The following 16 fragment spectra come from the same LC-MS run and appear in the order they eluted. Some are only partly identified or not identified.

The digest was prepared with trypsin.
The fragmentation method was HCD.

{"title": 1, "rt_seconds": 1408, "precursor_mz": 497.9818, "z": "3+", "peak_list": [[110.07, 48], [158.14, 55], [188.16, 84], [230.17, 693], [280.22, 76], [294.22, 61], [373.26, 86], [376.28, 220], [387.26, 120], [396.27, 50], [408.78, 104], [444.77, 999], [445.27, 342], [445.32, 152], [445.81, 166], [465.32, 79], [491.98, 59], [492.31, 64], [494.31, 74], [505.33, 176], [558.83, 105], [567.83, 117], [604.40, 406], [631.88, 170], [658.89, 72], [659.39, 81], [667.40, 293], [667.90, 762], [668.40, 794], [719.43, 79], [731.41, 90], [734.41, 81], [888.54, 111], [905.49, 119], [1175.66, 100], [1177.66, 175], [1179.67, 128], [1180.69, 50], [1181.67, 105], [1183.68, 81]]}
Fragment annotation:
* 444.77 = b4 2+
* 230.17 = intact tag
* 604.40 = y3
* 376.28 = y1
* 505.33 = y2
* 387.26 = b3 2+
* 905.49 = y6
* 888.54 = b4
* 558.83 = b6 2+
* 719.43 = y4
* 494.31 = b5 2+
* 492.31 = prec-NH3 3+
* 294.22 = b1 2+
* 491.98 = prec-H2O 3+
Match: [+229.1629]-K[+229.1629]GEDVEK[+229.1629]
Certainty: 90%

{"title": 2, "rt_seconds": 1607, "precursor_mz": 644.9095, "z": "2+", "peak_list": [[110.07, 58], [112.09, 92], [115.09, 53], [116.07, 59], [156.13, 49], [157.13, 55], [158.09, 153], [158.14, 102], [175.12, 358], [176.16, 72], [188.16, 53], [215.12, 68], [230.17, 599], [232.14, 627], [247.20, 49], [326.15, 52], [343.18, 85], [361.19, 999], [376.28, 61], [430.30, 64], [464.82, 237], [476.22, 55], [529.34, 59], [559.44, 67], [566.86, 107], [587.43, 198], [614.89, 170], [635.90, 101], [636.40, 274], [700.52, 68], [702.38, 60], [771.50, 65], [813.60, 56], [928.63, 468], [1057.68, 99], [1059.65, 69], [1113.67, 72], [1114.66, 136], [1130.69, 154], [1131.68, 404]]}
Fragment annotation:
* 361.19 = y3
* 232.14 = y2
* 230.17 = intact tag
* 928.63 = b4
* 175.12 = y1
* 636.40 = prec-NH3 2+
* 464.82 = b4 2+
* 587.43 = b1
* 158.09 = y1-NH3
* 635.90 = prec-H2O 2+
* 1057.68 = b5
* 112.09 = imm R-NH3
* 343.18 = y3-H2O
* 215.12 = y2-NH3
* 700.52 = b2
* 559.44 = a1
* 702.38 = y6
* 529.34 = b5 2+
* 813.60 = b3
* 476.22 = y4
Match: [+229.1629]-K[+229.1629]LLDEGR
Certainty: 99%

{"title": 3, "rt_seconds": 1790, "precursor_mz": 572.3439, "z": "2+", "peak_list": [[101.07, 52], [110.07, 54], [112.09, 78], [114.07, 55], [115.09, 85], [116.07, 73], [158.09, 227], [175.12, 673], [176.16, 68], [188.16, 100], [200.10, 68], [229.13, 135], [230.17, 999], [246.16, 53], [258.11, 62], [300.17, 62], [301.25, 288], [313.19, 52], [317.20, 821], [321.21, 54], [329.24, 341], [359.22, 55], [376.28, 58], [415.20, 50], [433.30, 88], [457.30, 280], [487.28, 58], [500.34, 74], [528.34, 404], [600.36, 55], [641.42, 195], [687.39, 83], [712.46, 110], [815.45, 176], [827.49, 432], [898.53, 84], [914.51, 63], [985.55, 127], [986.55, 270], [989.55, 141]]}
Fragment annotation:
* 230.17 = intact tag
* 317.20 = y3
* 175.12 = y1
* 827.49 = b6
* 528.34 = b3
* 329.24 = b1
* 301.25 = a1
* 457.30 = b2
* 158.09 = y1-NH3
* 641.42 = b4
* 815.45 = y8
* 229.13 = y2-NH3
* 712.46 = b5
* 898.53 = b7
* 687.39 = y7
* 112.09 = imm R-NH3
* 500.34 = a3
* 200.10 = int. QA
* 300.17 = y3-NH3
* 258.11 = int. ADA
* 246.16 = y2
* 101.07 = imm Q
* 313.19 = int. QAL
* 415.20 = y4-NH3
Match: [+229.1629]-VQALADAAR
Certainty: 99%

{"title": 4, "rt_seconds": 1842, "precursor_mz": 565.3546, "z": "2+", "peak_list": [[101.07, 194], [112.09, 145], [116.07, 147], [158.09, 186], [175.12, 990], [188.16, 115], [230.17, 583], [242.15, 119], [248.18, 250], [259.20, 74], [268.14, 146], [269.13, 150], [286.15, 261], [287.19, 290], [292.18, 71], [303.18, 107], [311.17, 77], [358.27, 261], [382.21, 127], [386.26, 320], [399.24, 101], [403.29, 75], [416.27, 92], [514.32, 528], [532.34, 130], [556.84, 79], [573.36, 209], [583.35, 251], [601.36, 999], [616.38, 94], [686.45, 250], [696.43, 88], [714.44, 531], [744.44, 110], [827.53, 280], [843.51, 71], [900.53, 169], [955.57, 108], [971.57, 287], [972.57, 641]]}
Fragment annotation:
* 601.36 = b4
* 175.12 = y1
* 230.17 = intact tag
* 714.44 = b5
* 514.32 = b3
* 386.26 = b2
* 287.19 = b1
* 827.53 = b6
* 358.27 = a2
* 286.15 = y2-NH3
* 583.35 = b4-H2O
* 686.45 = a5
* 573.36 = a4
* 101.07 = imm Q
* 158.09 = y1-NH3
* 112.09 = imm R-NH3
* 242.15 = int. LQ
* 744.44 = y6
* 303.18 = y2
* 399.24 = y3-NH3
* 616.38 = y5
* 416.27 = y3
* 696.43 = b5-H2O
* 556.84 = prec-NH3 2+
* 259.20 = a1
* 843.51 = y7
Match: [+229.1629]-GVQSILQR
Certainty: 99%

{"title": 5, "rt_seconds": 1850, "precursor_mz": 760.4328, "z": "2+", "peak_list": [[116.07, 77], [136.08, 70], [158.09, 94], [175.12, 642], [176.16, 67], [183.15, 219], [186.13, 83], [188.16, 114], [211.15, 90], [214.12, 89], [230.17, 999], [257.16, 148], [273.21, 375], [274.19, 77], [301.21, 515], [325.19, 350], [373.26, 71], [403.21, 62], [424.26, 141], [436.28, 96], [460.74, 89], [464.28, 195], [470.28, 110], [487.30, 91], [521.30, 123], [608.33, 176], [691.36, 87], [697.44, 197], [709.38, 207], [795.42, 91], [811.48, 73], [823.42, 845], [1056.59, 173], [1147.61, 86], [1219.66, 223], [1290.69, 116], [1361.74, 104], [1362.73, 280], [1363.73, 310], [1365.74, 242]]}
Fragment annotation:
* 230.17 = intact tag
* 823.42 = b6
* 175.12 = y1
* 301.21 = b1
* 273.21 = a1
* 325.19 = int. NPI
* 1219.66 = y11
* 183.15 = int. PI-CO
* 709.38 = b5
* 697.44 = y6
* 464.28 = b2
* 608.33 = b4
* 1056.59 = y10
* 257.16 = y2-NH3
* 424.26 = int. PINV
* 521.30 = b3
* 470.28 = y4-NH3
* 436.28 = a2
* 158.09 = y1-NH3
* 795.42 = a6
* 487.30 = y4
* 211.15 = int. PI
* 214.12 = int. NV
* 691.36 = b5-H2O
* 1147.61 = b9
* 186.13 = int. NV-CO
* 274.19 = y2
* 811.48 = y7
* 373.26 = y3
* 136.08 = imm Y
Match: [+229.1629]-AYGSTNPINVVR
Certainty: 99%

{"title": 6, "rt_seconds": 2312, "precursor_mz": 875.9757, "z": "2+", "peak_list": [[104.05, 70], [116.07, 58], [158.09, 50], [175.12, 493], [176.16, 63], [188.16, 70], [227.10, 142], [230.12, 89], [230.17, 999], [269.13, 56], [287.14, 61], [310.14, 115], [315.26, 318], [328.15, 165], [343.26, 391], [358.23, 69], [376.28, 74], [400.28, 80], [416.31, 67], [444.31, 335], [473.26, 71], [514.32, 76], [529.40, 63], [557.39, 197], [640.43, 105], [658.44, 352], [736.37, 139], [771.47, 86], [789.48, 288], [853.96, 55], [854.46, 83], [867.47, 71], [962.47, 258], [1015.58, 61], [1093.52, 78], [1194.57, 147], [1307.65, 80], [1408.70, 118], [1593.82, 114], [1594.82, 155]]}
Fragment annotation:
* 230.17 = intact tag
* 175.12 = y1
* 343.26 = b1
* 658.44 = b4
* 444.31 = b2
* 315.26 = a1
* 789.48 = b5
* 962.47 = y8
* 557.39 = b3
* 328.15 = int. PET
* 1194.57 = y10
* 227.10 = int. PE
* 736.37 = y6
* 1408.70 = y12
* 310.14 = int. PET-H2O
* 640.43 = b4-H2O
* 771.47 = b5-H2O
* 1307.65 = y11
* 1093.52 = y9
* 867.47 = prec-NH3 2+
* 104.05 = imm M
* 416.31 = a2
* 529.40 = a3
* 1015.58 = b7
* 287.14 = y2-NH3
* 158.09 = y1-NH3
Match: [+229.1629]-LTLTMPETMSIER
Certainty: 99%

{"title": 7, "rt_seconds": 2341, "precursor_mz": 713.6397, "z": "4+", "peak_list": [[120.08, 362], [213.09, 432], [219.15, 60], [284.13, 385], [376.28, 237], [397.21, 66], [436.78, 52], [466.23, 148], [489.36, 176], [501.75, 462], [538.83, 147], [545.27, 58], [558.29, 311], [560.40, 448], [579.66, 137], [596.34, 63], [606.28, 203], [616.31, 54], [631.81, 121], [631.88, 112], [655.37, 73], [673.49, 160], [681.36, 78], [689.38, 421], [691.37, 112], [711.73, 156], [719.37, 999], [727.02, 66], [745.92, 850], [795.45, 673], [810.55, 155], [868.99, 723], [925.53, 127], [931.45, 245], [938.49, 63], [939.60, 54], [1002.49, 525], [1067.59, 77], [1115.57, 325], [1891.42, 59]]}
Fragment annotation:
* 719.37 = b5
* 745.92 = y11 2+
* 868.99 = y13 2+
* 795.45 = y12 2+
* 1002.49 = b8
* 560.40 = y3
* 213.09 = int. PD
* 689.38 = y10 2+
* 284.13 = int. PDA
* 120.08 = imm F
* 1115.57 = b9
* 931.45 = b7
* 376.28 = y1
* 606.28 = b4
* 489.36 = y2
* 673.49 = y4
* 711.73 = y17 3+
* 810.55 = y5
* 538.83 = y7 2+
* 579.66 = y13 3+
* 925.53 = y14 2+
* 691.37 = a5
* 655.37 = b5-CH4SO
* 727.02 = b18 3+
* 397.21 = int. LPDA
* 938.49 = b8-CH4SO
* 596.34 = y8 2+
* 939.60 = y6
Match: [+229.1629]-DM[+15.9949]GGLPDALFVIDADHEHIAIK[+229.1629]
Certainty: 99%

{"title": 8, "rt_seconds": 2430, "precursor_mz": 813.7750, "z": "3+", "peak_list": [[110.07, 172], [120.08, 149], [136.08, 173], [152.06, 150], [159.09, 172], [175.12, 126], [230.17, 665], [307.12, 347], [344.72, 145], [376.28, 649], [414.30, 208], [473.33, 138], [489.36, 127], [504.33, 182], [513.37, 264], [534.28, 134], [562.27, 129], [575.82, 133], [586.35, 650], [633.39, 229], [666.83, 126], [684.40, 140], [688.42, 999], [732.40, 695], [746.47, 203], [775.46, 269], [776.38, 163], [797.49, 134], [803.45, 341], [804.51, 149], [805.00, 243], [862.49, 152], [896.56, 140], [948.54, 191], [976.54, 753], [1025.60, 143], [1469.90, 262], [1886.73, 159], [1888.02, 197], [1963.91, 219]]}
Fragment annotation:
* 688.42 = y4
* 976.54 = b7
* 732.40 = y11 2+
* 230.17 = intact tag
* 376.28 = y1
* 803.45 = y5
* 775.46 = b5
* 513.37 = b3
* 414.30 = b2
* 948.54 = a7
* 136.08 = imm Y
* 862.49 = b6
* 120.08 = imm F
* 344.72 = y4 2+
* 562.27 = int. PPFGY
Match: [+229.1629]-IAVFDSNPPFGYVDPQSK[+229.1629]
Certainty: 90%

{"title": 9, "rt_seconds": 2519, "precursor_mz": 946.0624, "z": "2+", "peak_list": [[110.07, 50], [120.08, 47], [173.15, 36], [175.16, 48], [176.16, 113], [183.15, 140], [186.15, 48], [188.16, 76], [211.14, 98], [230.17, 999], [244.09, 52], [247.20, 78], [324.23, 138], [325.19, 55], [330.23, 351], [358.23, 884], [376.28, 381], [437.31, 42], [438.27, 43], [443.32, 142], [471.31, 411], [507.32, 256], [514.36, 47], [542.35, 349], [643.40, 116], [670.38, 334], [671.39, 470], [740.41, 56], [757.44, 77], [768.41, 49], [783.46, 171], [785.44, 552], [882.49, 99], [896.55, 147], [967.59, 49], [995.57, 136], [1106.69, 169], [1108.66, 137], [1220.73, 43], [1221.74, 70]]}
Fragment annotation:
* 230.17 = intact tag
* 358.23 = b1
* 785.44 = b5
* 671.39 = b4
* 471.31 = b2
* 376.28 = y1
* 330.23 = a1
* 542.35 = b3
* 670.38 = y3
* 507.32 = y2
* 783.46 = y4
* 1106.69 = y7
* 896.55 = y5
* 443.32 = a2
* 183.15 = int. PI-CO
* 324.23 = int. PIL
* 1108.66 = b8
* 995.57 = b7
* 643.40 = a4
* 882.49 = b6
* 211.14 = int. PI
* 757.44 = a5
* 1221.74 = b9
* 325.19 = int. NPI
* 244.09 = int. EN
* 768.41 = b5-NH3
* 514.36 = a3
* 438.27 = int. NPIL
* 1220.73 = y8
* 437.31 = int. PILL
Match: [+229.1629]-QIAENPILLYMK[+229.1629]
Certainty: 99%

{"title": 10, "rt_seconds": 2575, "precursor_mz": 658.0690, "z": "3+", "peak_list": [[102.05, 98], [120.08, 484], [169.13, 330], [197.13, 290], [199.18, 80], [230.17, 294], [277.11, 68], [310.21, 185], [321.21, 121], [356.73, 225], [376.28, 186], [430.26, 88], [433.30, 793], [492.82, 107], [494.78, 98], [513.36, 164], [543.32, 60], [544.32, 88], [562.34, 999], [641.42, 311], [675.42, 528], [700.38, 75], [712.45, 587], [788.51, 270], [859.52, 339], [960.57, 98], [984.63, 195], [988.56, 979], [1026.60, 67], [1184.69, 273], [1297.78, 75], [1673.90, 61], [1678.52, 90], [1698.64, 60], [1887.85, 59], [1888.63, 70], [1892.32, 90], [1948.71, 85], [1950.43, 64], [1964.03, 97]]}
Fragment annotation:
* 562.34 = y3
* 988.56 = b7
* 433.30 = y2
* 712.45 = b5
* 675.42 = y4
* 120.08 = imm F
* 859.52 = b6
* 169.13 = int. PV-CO
* 641.42 = b4
* 230.17 = intact tag
* 197.13 = int. PV
* 1184.69 = b9
* 788.51 = y5
* 984.63 = y7
* 376.28 = y1
* 310.21 = int. PVL
* 513.36 = b3
* 492.82 = y7 2+
* 102.05 = imm E
* 960.57 = a7
* 544.32 = y3-H2O
* 1297.78 = b10
Match: [+229.1629]-LGIQAFEPVLIEGK[+229.1629]
Certainty: 99%

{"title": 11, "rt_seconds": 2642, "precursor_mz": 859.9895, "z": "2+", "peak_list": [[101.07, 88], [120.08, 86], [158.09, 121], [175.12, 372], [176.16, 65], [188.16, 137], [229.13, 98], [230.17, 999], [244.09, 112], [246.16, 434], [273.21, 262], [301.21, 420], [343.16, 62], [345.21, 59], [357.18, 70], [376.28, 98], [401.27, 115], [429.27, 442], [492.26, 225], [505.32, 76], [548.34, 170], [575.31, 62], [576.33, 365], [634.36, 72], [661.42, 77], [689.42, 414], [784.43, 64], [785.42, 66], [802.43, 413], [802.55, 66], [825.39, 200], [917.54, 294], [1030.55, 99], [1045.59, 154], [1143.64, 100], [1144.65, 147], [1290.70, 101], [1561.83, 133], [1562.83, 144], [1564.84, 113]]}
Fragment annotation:
* 230.17 = intact tag
* 429.27 = b2
* 246.16 = y2
* 301.21 = b1
* 689.42 = b4
* 175.12 = y1
* 576.33 = b3
* 273.21 = a1
* 548.34 = a3
* 1045.59 = b7
* 1144.65 = b8
* 158.09 = y1-NH3
* 401.27 = a2
* 244.09 = int. DQ
* 1290.70 = y11
* 1143.64 = y10
* 1030.55 = y9
* 229.13 = y2-NH3
* 101.07 = imm Q
* 120.08 = imm F
* 661.42 = a4
* 357.18 = int. IDQ
* 785.42 = y7-NH3
* 784.43 = y7-H2O
* 575.31 = y5
* 343.16 = int. DQV
Match: [+229.1629]-AQFLIDQVLSEAR
Certainty: 99%

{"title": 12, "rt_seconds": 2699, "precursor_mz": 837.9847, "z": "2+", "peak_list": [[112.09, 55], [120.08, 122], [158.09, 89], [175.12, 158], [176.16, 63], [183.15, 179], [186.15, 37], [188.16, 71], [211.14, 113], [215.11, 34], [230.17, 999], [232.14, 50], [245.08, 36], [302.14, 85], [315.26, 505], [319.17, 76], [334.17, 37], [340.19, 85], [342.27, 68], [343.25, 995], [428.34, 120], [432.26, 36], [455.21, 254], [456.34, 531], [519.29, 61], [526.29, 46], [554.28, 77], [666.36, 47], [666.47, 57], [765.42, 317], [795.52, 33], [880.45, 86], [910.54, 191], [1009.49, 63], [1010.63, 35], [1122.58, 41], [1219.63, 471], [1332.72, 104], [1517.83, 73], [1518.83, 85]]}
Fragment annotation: -
Match: no confident match

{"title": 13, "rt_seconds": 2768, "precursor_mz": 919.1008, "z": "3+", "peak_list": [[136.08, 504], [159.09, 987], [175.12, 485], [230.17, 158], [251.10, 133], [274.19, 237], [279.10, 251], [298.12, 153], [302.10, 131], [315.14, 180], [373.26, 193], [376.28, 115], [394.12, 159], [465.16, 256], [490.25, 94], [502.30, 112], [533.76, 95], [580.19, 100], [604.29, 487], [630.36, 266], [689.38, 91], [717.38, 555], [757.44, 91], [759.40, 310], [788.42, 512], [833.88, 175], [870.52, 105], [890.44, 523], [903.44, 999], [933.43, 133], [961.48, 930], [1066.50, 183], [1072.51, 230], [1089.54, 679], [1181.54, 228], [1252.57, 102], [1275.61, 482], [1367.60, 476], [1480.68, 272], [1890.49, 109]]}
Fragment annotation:
* 903.44 = b6
* 159.09 = imm W
* 961.48 = y8
* 1089.54 = y9
* 717.38 = b4
* 890.44 = y7
* 788.42 = b5
* 136.08 = imm Y
* 604.29 = b3
* 175.12 = y1
* 1275.61 = y10
* 1367.60 = b10
* 759.40 = y6
* 1480.68 = b11
* 630.36 = y5
* 465.16 = int. ADYD
* 279.10 = int. DY
* 274.19 = y2
* 1072.51 = y9-NH3
* 1181.54 = b8
* 373.26 = y3
* 1066.50 = b7
* 315.14 = int. WQ
* 394.12 = int. DYD
* 230.17 = intact tag
* 251.10 = int. DY-CO
* 302.10 = int. DAD
* 502.30 = y4
* 1252.57 = b9
* 490.25 = b2
* 689.38 = a4
Match: [+229.1629]-EMNIADYDADLWQAMEQEVVR
Certainty: 90%

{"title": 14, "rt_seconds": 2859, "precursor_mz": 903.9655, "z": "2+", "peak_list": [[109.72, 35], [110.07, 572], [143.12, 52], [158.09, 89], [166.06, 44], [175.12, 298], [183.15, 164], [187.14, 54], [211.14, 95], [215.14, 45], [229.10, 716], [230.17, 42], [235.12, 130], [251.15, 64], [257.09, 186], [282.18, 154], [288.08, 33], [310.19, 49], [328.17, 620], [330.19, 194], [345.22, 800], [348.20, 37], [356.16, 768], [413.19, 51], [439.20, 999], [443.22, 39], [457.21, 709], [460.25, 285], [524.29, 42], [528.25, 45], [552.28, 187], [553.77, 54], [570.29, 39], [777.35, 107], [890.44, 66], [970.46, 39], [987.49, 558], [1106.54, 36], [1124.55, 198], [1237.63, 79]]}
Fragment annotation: -
Match: unidentified

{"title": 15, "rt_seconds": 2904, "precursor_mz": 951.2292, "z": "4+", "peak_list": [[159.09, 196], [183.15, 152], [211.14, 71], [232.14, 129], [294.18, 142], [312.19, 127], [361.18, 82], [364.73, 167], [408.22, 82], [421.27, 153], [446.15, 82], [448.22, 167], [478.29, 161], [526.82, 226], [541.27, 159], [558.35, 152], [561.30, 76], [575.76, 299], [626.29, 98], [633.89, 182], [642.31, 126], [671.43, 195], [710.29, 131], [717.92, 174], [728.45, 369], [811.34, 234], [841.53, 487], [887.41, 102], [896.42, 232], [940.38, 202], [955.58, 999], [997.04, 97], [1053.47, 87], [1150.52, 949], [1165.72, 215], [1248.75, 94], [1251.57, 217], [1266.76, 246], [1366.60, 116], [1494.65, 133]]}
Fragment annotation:
* 955.58 = b7
* 1150.52 = y10
* 841.53 = b6
* 728.45 = b5
* 575.76 = y10 2+
* 1266.76 = b10
* 811.34 = y7
* 896.42 = y17 2+
* 1251.57 = y11
* 1165.72 = b9
* 940.38 = y8
* 159.09 = imm W
* 671.43 = b4
* 448.22 = y4
* 558.35 = b3
* 183.15 = int. PL-CO
* 294.18 = int. PLT-H2O
* 1494.65 = y14
* 710.29 = y6
* 232.14 = y2
* 312.19 = int. PLT
* 1366.60 = y12
* 887.41 = y17-H2O 2+
* 626.29 = y11 2+
* 1248.75 = b10-H2O
* 1053.47 = y9
* 446.15 = int. TNDD
* 361.18 = y3
* 561.30 = y5
* 211.14 = int. PL
Match: [+229.1629]-TVQLGINPLTWTNDDLPSLGADTPLETC[+45.9877]LSEGR
Certainty: 90%

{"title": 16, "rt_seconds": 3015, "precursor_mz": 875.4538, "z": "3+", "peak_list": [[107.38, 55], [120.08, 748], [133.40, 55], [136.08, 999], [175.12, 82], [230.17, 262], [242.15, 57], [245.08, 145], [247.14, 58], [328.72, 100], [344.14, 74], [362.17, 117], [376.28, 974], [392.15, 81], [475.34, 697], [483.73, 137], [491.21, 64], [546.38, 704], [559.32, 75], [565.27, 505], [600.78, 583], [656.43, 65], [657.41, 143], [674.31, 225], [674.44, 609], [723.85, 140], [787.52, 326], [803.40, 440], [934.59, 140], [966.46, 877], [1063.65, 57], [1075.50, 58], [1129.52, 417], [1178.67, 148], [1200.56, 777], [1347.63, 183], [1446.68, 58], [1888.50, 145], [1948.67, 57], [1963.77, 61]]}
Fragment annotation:
* 136.08 = imm Y
* 376.28 = y1
* 966.46 = b6
* 1200.56 = b8
* 120.08 = imm F
* 546.38 = y3
* 475.34 = y2
* 674.44 = y4
* 803.40 = b5
* 1129.52 = b7
* 787.52 = y5
* 230.17 = intact tag
* 1347.63 = b9
* 1178.67 = y8
* 245.08 = int. DE
* 657.41 = y4-NH3
* 934.59 = y6
* 362.17 = int. FVD
* 392.15 = int. DEF
* 559.32 = b3
* 344.14 = int. VDE
* 656.43 = y4-H2O
* 491.21 = int. FVDE
* 247.14 = int. FV
* 242.15 = int. IQ
Match: [+229.1629]-ITDDEYYAFVDEFIQAVK[+229.1629]
Certainty: 90%